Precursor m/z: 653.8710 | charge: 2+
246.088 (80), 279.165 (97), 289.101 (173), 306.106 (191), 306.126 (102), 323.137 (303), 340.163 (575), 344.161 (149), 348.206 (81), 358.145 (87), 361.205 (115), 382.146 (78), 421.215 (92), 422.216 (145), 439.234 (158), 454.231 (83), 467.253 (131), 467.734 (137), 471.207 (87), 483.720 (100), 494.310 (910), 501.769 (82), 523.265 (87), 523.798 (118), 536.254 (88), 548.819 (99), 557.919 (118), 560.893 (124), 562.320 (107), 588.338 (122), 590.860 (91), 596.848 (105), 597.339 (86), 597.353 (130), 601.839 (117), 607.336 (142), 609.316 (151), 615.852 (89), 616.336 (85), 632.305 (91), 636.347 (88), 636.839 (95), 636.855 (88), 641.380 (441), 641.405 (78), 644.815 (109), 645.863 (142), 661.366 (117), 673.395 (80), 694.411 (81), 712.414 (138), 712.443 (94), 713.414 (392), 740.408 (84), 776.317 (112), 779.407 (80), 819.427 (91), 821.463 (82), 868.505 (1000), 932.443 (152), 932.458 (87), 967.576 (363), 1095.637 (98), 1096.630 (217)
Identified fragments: 323.137 b3-NH3+, 340.163 b3+, 348.206 PHI internal, 439.234 b4+, 494.310 y4+, 588.338 y11-NH3++, 596.848 y11++, 597.353 y11++ 13C, 641.380 y5+, 712.414 y6+, 868.505 y8+, 967.576 y9+, 1095.637 y10+
Top candidate: NPQVGVAFPHIK
ID confidence: 99%
Mods: none
Chemical formula: C61H95N17O15
Error: +6.2 ppm
Backbone bonds with an ion: 7 of 11
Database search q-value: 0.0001
Measured neutral mass: 1305.727 Da
Order not fixed by the main ion series: G5-V6, P9-K12

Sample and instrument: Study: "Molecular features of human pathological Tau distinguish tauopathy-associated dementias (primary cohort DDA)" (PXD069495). Organism(s): Homo sapiens. The sample: material: cerebral cortex; clinical group: Alzheimer disease; extract: sarkosyl-insoluble fraction. Peptides were produced with trypsin as the protease. Source instrument: timsTOF Pro.